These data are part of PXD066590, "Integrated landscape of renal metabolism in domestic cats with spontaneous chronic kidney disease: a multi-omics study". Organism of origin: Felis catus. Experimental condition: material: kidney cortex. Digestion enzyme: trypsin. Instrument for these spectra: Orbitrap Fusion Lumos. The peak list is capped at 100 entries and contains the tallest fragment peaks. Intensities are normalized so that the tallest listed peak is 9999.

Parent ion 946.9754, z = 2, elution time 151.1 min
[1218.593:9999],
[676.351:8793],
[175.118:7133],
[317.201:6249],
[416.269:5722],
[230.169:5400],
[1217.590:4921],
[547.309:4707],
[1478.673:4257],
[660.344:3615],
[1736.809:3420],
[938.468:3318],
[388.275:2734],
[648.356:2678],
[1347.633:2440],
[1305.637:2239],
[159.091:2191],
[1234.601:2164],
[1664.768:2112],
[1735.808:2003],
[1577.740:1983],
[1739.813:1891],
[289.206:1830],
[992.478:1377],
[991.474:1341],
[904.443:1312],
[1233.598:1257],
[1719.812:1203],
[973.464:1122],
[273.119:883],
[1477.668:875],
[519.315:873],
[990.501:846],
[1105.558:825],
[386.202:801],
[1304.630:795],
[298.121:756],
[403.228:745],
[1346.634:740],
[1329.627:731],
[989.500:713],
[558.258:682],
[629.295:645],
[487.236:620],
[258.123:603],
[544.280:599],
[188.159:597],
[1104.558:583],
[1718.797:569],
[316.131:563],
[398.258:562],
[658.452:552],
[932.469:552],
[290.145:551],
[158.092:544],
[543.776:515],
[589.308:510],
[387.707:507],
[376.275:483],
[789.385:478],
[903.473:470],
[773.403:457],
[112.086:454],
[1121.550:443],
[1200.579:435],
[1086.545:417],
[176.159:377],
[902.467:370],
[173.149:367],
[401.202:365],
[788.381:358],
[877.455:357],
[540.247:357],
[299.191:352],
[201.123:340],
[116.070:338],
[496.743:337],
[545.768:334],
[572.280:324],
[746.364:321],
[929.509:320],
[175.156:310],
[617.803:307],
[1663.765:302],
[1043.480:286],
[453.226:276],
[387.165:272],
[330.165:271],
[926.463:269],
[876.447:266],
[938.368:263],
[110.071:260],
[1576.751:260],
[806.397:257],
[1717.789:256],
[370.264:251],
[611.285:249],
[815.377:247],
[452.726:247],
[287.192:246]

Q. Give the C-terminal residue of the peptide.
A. Residue: arginine (R).

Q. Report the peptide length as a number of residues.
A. The peptide is 14 residues long.

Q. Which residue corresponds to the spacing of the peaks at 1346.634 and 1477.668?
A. With a residue mass of 131.040, methionine (M) matches the gap of 131.034.

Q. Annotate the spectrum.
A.
112.086,immonium R-NH3
158.092,y1-NH3+
159.091,immonium W
175.118,y1+
201.123,int(SL)
230.169,tag ion
258.123,int(AW)
273.119,y2-NH3+
289.206,a1+
290.145,y2+
298.121,int(PMS-H2O)
316.131,int(PMS)
317.201,b1+
330.165,int(SLE)
386.202,y3-NH3+
387.165,int(EAW)
388.275,a2+
398.258,b2-H2O+
401.202,int(SLEA)
403.228,y3+
416.269,b2+
519.315,a3+
547.309,b3+
558.258,int(PMSLE)
572.280,y4-NH3+
589.308,y4+
629.295,int(PMSLEA)
648.356,a4+
660.344,y5+
676.351,b4+
773.403,b5+
789.385,y6+
876.447,a6+
902.467,y7+
904.443,b6+
973.464,b7-H2O+
989.500,y8+
990.501,y8+ 13C
991.474,b7+
992.478,b7+ 13C
1086.545,b8-H2O+
1104.558,b8+
1217.590,y10+
1233.598,b9+
1304.630,b10+
1346.634,y11+
1477.668,y12+
1576.751,y13+

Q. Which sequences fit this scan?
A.
1) [+229.1629]-SVMEPMSLEAWLDR (0.99)

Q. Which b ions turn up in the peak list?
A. b1, b2, b3, b4, b5, b6, b7, b8, b9 and b10.